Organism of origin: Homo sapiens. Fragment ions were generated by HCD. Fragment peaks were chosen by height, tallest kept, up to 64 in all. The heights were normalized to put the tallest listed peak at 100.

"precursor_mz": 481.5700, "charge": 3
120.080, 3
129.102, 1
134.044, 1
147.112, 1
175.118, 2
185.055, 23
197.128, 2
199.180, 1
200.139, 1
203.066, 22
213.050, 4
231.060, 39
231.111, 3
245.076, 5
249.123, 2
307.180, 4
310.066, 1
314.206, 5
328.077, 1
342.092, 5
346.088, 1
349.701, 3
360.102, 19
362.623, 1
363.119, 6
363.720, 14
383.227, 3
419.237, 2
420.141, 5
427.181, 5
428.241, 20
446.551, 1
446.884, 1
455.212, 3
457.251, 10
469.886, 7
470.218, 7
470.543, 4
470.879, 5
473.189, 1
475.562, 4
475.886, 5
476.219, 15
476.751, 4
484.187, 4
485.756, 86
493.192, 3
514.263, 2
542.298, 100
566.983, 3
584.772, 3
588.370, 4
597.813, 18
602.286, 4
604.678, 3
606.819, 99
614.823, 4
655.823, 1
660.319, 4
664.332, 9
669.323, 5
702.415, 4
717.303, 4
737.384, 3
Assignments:
175.118 y1 +R
457.251 y4 +PGQ
307.180 y5^2 +R
363.720 y6^2 +L
428.241 y7^2 +E
485.756 y8^2 +D
542.298 y9^2 +L
606.819 y10^2 +E
664.332 y11^2 +D
231.060 b2 +DD
360.102 b3 +E
473.189 b4 +L
419.237 y7-H2O^2
476.751 y8-H2O^2
597.813 y10-H2O^2
655.823 y11-NH3^2
213.050 b2-H2O
342.092 b3-H2O
203.066 a2
475.562 parent-H2O^3
475.886 parent-NH3^3
245.076 int. DE
514.263 int. DELR
Putative peptide: DDELDELRPGQR
Confidence: 90%
Runners-up: none
PTMs: none | Monoisotopic mass: 1441.6797 Da | Error: +5.8 ppm | Intensity explained: 75% | Protein's organism: Homo sapiens | Order taken from the database: P9-Q11